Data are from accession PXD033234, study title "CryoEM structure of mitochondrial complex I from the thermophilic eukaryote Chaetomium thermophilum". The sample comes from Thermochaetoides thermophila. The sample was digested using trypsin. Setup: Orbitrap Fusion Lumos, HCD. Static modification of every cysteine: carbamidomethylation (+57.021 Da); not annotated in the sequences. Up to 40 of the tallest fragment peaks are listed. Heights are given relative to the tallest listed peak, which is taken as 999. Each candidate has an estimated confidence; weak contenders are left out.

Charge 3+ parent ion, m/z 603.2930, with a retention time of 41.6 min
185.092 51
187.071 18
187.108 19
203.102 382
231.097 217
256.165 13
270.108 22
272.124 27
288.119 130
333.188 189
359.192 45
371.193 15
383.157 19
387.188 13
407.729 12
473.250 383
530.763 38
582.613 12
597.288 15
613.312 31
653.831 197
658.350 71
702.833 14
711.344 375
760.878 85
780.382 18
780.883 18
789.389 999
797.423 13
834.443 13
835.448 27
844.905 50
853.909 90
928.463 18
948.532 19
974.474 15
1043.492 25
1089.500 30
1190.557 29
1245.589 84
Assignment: TEGVDVFDMRPLDASR
Chance of being right: 0.99
Other candidates: none close
Molecular formula: C76H122N22O27S | Precursor error: +0.1 ppm | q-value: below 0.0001 | Measured neutral mass: 1806.857 Da | Residues the ladder does not order: V6-F7, P11-D13, A14-R16
Assignments: 187.071 int. EG; 203.102 a2; 231.097 b2; 270.108 b3-H2O; 272.124 int. GVD; 288.119 b3; 333.188 y3; 359.192 a4; 371.193 int. GVDV; 387.188 b4; 407.729 y7^2; 473.250 y8^2; 530.763 y9^2; 597.288 prec-H2O^3; 653.831 y11^2; 658.350 y6; 702.833 y12-NH3^2; 711.344 y12^2; 760.878 y13^2; 780.382 y14-H2O^2; 780.883 y14-NH3^2; 789.389 y14^2; 797.423 y7-NH3; 844.905 y15-H2O^2; 853.909 y15^2; 928.463 y8-NH3; 1043.492 y9-NH3; 1190.557 y10-NH3